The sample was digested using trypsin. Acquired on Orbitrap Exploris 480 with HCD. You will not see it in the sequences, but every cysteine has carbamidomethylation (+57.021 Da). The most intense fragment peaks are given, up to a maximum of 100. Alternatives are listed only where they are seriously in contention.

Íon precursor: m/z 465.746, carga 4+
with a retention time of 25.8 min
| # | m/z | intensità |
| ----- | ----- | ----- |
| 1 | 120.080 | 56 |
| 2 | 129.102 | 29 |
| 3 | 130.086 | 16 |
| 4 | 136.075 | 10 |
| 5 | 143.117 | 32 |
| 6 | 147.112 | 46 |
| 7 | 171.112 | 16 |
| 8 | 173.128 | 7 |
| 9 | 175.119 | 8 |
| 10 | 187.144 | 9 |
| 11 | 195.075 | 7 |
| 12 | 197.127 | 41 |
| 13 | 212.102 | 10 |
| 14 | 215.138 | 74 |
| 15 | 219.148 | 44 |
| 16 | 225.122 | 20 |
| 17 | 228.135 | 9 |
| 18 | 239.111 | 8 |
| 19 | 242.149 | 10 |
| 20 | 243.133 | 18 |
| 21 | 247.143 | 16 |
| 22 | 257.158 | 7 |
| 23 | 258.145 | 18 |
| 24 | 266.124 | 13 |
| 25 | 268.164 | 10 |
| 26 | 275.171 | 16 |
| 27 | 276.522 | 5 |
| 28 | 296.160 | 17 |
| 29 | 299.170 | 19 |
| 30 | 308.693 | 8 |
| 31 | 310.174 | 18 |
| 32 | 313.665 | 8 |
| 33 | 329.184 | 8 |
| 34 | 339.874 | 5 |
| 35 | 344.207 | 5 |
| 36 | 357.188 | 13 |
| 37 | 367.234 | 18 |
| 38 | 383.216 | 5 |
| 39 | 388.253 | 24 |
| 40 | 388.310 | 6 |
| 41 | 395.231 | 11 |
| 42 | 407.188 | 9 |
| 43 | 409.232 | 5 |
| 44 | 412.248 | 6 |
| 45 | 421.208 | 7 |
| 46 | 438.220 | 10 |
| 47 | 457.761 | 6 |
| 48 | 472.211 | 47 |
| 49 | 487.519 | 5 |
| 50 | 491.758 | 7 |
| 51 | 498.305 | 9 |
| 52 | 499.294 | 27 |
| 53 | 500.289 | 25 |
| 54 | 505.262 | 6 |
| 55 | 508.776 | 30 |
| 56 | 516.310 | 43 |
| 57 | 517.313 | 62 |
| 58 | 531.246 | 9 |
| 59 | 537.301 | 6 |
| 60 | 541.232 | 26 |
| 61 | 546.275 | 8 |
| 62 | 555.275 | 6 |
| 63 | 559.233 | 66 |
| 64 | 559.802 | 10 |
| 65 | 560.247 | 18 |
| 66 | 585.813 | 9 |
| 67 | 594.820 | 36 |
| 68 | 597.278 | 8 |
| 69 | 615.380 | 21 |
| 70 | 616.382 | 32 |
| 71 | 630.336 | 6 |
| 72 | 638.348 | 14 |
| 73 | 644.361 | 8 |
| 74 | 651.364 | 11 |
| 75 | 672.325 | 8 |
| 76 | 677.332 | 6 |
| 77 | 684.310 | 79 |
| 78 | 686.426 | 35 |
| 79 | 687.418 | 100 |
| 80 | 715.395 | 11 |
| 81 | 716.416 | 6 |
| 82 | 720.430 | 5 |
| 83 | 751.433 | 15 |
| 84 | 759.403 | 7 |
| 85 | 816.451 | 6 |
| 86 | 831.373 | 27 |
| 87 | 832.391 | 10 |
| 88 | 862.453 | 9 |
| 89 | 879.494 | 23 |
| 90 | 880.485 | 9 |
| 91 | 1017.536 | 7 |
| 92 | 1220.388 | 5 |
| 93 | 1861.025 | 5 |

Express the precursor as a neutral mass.
With 1.00728 as the proton mass, (m/z − 1.00728) × 4 = 1858.955 Da.

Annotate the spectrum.
y1-H2O 129.102, y1-NH3 130.086, imm. Y 136.075, y1 147.112, y2 310.174, b3 357.188, y3-NH3 421.208, b4 472.211, y8^2 508.776, y4 537.301, b5-H2O 541.232, b10^2 555.275, y10-H2O^2 585.813, y10^2 594.820, y5 638.348, y11^2 651.364, b6 672.325, y6 751.433, y7-NH3 862.453, y7 879.494

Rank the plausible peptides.
RAEDSLATHQLTVQYK
How sure: 99%